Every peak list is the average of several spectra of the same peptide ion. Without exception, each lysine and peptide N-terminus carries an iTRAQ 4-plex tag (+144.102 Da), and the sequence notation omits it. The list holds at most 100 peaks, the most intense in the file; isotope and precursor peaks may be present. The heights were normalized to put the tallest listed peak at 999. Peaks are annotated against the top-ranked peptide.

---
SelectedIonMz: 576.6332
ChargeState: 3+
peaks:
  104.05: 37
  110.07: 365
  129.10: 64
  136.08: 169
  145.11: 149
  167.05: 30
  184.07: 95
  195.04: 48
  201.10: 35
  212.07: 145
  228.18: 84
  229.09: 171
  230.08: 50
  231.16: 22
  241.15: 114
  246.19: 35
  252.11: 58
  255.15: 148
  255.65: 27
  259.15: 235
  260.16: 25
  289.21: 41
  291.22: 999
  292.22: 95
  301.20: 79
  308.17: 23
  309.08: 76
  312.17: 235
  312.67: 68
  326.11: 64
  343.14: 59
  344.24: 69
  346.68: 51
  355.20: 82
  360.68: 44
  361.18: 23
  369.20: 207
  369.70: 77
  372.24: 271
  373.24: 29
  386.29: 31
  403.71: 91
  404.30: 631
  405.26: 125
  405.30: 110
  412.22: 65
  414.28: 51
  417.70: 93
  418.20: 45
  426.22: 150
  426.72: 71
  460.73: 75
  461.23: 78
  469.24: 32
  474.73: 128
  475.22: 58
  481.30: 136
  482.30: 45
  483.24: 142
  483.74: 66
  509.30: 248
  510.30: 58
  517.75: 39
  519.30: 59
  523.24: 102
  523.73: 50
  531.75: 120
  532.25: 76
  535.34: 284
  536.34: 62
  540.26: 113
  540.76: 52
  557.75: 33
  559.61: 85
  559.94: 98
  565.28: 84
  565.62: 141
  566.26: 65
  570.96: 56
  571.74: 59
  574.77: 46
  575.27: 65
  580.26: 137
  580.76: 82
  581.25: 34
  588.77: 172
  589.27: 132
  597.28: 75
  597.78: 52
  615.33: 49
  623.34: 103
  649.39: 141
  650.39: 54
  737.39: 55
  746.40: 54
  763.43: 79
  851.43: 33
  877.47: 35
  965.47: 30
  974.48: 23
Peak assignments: 291.22 (y1), 404.30 (y2), 535.34 (y3), 649.39 (y4), 763.43 (y5), 877.47 (y6), 259.15 (b1), 372.24 (b2), 509.30 (b3), 255.15 (b3 2+), 623.34 (b4), 312.17 (b4 2+), 737.39 (b5), 369.20 (b5 2+), 851.43 (b6), 426.22 (b6 2+), 965.47 (b7), 483.24 (b7 2+), 540.26 (b8 2+), 597.28 (b9 2+), 386.29 (y2-H2O), 746.40 (y5-NH3), 974.48 (y7-NH3), 360.68 (b5-NH3 2+), 417.70 (b6-NH3 2+), 474.73 (b7-NH3 2+), 531.75 (b8-NH3 2+), 588.77 (b9-NH3 2+), 231.16 (a1), 344.24 (a2), 481.30 (a3), 570.96 (parent-NH3 3+), 201.10 (NN-CO internal), 229.09 (NN internal), 252.11 (HN internal), 343.14 (NNN internal), 104.05 (Imm-M), 110.07 (Imm-H), 145.11 (intact tag), 255.65 (b3 2+ isotope), 260.16 (b1 isotope), 292.22 (y1 isotope), 312.67 (b4 2+ isotope), 361.18 (b5-NH3 2+ isotope), 369.70 (b5 2+ isotope), 373.24 (b2 isotope), 405.30 (y2 isotope), 418.20 (b6-NH3 2+ isotope), 426.72 (b6 2+ isotope), 475.22 (b7-NH3 2+ isotope), 482.30 (a3 isotope), 483.74 (b7 2+ isotope), 510.30 (b3 isotope), 532.25 (b8-NH3 2+ isotope), 536.34 (y3 isotope), 540.76 (b8 2+ isotope), 589.27 (b9-NH3 2+ isotope), 597.78 (b9 2+ isotope), 650.39 (y4 isotope)
Proposed peptides:
1) NIHNNNNNNMIK	99%
Modifications: only the fixed ones
Calculated monoisotopic mass: 1726.8777 Da
Backbone bonds with an ion: 11 of 11
Residues the ladder does not order: none

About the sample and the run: Source species: Plasmodium falciparum. Fragmentation used: HCD.